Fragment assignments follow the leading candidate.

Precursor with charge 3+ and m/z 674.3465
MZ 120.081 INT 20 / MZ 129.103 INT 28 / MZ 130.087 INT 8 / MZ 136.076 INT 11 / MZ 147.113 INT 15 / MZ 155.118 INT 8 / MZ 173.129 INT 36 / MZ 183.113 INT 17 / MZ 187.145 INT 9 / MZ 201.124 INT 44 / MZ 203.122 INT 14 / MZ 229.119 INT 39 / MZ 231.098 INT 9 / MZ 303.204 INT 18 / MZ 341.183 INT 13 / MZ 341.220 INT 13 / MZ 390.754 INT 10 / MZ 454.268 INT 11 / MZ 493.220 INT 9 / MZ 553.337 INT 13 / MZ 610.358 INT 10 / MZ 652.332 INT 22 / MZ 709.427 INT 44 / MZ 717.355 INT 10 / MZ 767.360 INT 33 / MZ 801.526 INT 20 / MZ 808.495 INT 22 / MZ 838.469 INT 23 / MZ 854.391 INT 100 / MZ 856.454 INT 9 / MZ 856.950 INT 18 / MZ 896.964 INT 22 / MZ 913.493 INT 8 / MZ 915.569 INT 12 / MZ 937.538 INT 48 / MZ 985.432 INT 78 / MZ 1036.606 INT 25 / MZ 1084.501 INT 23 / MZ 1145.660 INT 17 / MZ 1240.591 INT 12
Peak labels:
  147.11 y1
  303.20 y3
  652.33 y6
  767.36 y7
  854.39 y8
  985.43 y9
  493.22 y9^2
  1084.50 y10
  1240.59 y12
  896.96 y17^2
  229.12 b2
  838.47 b8
  937.54 b9
  1036.61 b10
  129.10 y1-H2O
  130.09 y1-NH3
  201.12 a2
  341.18 int. PDK
  454.27 int. PDKI
  553.34 int. PDKIV
  610.36 int. PDKIVG
  120.08 immonium F
Suggested sequence: LDPDKIVGVVMSDSFDGVK (prob. 99%)
Calculated mass: 2020.0187 Da
Precursor mass error: -0.5 ppm
Explained intensity: 68%
Cleavages seen: 10 of 18
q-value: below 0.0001
Residues the ladder does not order: L1-D2, P3-V7, S14-D16, G17-V18

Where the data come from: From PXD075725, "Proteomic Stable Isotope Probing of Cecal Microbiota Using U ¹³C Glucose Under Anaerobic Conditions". Proteomic stable isotope probing was used to identify active members of mouse cecal microbiota that assimilate carbon from glucose. Cecal microbiota were incubated anaerobically in deoxygenated M9 medium with 100% U-13C glucose, and proteins were analysed by metaproteomics to measure 13C incorporation. Conditions of this sample: organism: mouse cecal microbiota; treatment: 100% U-13C glucose labelling; medium: deoxygenated M9 medium with 0.3 g/L sodium thioglycolate; setting: anaerobic incubation. The sample was digested using trypsin. The instrument in this experiment was Orbitrap Fusion Lumos; ions were fragmented by HCD.